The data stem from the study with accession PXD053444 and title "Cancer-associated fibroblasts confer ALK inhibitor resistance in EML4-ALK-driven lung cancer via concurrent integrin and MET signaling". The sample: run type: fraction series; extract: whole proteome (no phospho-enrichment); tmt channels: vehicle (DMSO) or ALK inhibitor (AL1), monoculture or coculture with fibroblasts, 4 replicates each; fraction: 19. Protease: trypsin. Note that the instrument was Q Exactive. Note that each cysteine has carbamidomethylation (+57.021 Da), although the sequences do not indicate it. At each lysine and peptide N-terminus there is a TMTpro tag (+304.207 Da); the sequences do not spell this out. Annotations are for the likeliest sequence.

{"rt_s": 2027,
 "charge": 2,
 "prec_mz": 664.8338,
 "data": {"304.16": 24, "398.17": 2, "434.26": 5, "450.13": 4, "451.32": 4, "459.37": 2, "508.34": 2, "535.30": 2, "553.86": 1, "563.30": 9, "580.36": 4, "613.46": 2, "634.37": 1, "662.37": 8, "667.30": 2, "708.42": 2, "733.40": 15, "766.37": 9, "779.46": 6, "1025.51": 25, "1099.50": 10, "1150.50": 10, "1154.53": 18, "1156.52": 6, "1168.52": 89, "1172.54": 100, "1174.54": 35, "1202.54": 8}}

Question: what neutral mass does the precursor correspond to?
1327.653 Da, obtained as 2 × (m/z − 1.00728).

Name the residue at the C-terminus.
Arginine (R)

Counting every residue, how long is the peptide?
8 amino acid residues.

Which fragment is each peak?
304.16,y2 +ER
667.30,y5 +AYE
766.37,y6 +V
434.26,b1 +E
563.30,b2 +E
662.37,b3 +V
733.40,b4 +A
1025.51,b6 +YE
535.30,a2
634.37,a3

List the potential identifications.
EEVAYEER (prob. 0.99)

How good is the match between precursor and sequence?
The theoretical value, m/z 664.8363, yields a relative error of -3.8 ppm.

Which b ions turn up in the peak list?
b1, b2, b3, b4 and b6.

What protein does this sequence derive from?
Heme-binding protein 1 (HEBP1, Q9NRV9), residues 27 to 34.